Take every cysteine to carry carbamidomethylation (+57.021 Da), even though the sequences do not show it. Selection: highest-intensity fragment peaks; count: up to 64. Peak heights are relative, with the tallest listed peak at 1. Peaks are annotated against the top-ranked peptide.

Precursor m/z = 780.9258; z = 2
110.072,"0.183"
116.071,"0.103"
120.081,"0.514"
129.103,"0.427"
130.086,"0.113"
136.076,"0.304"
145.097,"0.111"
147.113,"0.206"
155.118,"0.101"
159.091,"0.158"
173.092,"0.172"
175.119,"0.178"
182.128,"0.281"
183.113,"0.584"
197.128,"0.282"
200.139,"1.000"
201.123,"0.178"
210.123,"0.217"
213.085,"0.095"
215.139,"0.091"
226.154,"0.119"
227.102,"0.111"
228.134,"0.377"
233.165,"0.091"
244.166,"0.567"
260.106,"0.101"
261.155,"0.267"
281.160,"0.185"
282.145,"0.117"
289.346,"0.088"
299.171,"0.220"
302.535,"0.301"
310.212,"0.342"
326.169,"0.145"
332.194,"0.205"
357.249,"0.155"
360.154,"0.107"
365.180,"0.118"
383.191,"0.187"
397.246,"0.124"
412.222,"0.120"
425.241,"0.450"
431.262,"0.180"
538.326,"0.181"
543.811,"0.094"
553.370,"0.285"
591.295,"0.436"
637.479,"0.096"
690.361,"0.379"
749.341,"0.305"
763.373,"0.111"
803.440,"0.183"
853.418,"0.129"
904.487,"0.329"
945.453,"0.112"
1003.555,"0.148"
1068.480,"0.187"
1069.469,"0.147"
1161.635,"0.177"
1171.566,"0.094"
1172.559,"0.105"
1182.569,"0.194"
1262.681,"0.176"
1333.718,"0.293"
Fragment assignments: y1 +K (147.113) | y2 +N (261.155) | y3 +A (332.194) | y4 +V (431.262) | y5 +C (591.295) | y6 +V (690.361) | y7 +I (803.440) | y8 +T (904.487) | y9 +V (1003.555) | y11 +GT (1161.635) | y12 +T (1262.681) | y13 +A (1333.718) | b2 +QV (228.134) | b3 +A (299.171) | y1-H2O (129.103) | y1-NH3 (130.086) | y10-H2O++ (543.811) | b2-H2O (210.123) | b3-H2O (281.160) | b3-NH3 (282.145) | b4-NH3 (383.191) | a2 (200.139)
Candidates, best first:
#1 QVATGTVTIVCVANK, 0.99
PTMs: only the fixed ones
Calculated monoisotopic mass: 1559.8341 Da
Precursor mass error: +1.9 ppm
Intensity explained: 42%
Cleavages seen: 12 of 14
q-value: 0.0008
Precursor neutral mass: 1559.837 Da

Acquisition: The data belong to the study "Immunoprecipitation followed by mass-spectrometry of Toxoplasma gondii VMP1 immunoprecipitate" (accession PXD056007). This one is from Toxoplasma gondii RH. Sample details: strain: RH TIR1; material: tachyzoites grown in human foreskin fibroblasts; genotype: VMP1 auxin-inducible degron, HA-tagged; treatment: no auxin (IAA); time: 48 h post-infection; extract: anti-HA immunoprecipitate. Enzyme: trypsin. For these measurements the instrument was Q Exactive HF and fragmentation was done by HCD.